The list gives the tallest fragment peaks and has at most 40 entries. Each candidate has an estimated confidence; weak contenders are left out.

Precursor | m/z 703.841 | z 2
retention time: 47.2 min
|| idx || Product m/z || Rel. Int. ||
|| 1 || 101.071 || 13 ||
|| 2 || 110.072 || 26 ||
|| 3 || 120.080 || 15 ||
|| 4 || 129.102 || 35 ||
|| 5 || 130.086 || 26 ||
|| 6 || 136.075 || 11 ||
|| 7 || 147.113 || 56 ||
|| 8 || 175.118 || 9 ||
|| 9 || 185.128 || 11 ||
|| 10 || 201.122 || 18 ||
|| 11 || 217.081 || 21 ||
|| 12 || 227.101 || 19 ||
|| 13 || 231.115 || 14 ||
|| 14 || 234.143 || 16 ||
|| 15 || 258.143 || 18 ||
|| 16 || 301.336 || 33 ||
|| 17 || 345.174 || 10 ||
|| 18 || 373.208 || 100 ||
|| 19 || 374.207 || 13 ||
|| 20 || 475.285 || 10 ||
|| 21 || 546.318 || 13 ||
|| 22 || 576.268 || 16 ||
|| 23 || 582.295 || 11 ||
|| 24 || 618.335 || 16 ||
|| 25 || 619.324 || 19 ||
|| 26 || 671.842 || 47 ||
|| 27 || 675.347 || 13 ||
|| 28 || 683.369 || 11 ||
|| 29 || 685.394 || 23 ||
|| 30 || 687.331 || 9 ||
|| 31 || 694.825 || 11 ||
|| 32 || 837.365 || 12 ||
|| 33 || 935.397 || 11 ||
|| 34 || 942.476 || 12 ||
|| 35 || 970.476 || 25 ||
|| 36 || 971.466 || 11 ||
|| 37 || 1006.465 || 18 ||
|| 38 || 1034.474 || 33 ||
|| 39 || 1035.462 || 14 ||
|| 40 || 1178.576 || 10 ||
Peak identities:
147.11 → y1
373.21 → y3
619.32 → y5
582.30 → y10 2+
687.33 → b7
935.40 → b9
1034.47 → b10
129.10 → y1-H2O
130.09 → y1-NH3
258.14 → y2-H2O
970.48 → b10-CH4SO
101.07 → a2
671.84 → precursor-CH4SO 2+
694.83 → precursor-H2O 2+
Candidate peptides:
- GADGVMRTM(ox)VPEK, probability 0.55
- GADGVM(ox)RTMVPEK, probability 0.40
The peaks do not settle the modification site.
Source protein: Clathrin coat assembly protein AP180 (Snap91, Q61548); Protein positions: 151-163; Neutral mass: 1405.667 Da

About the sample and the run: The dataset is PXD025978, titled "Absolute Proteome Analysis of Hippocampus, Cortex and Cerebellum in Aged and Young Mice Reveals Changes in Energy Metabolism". Species sampled: Mus musculus. The sample: strain: C57BL/10J; extract: SDS lysate, MED FASP LysC and trypsin digest. Enzyme used for proteolysis: trypsin. Instrument used: Q Exactive HF. Fragmentation used: HCD.